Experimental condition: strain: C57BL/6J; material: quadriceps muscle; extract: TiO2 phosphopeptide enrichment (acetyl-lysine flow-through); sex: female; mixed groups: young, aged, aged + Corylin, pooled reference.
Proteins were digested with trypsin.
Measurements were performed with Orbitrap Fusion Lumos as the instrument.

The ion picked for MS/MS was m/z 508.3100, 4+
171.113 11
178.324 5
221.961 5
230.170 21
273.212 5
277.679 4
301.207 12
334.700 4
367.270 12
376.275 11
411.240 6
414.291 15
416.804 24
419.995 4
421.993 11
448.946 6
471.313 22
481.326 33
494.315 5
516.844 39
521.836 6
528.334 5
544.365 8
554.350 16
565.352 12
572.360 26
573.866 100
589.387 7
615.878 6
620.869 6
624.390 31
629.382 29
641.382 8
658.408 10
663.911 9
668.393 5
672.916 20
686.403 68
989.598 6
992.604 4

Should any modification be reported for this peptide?
Yes, specifically a TMT 6/10/11-plex tag on the N-terminus, a TMT 6/10/11-plex tag on K12 and a TMT 6/10/11-plex tag on K13.

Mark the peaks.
{"y1": 376.275, "y2(2+)": 367.270, "y3(2+)": 416.804, "y4(2+)": 481.326, "y5(2+)": 516.844, "y6(2+)": 573.866, "y7(2+)": 624.390, "y8(2+)": 672.916, "y8(3+)": 448.946, "b1": 301.207, "b2": 414.291, "b3": 471.313, "b4": 572.360, "b5": 686.403, "y6-17(2+)": 565.352, "y7-17(2+)": 615.878, "y8-18(2+)": 663.911, "b4-18": 554.350, "b5-18": 668.393, "a1": 273.212, "a4": 544.365, "a5": 658.408, "internal-LG": 171.113, "intact tag": 230.170}

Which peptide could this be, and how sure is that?
[TMT6plex]-ALGTNPTNAEVK[TMT6plex]K[TMT6plex] (confidence 99%)

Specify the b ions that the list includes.
b1, b2, b3, b4 and b5.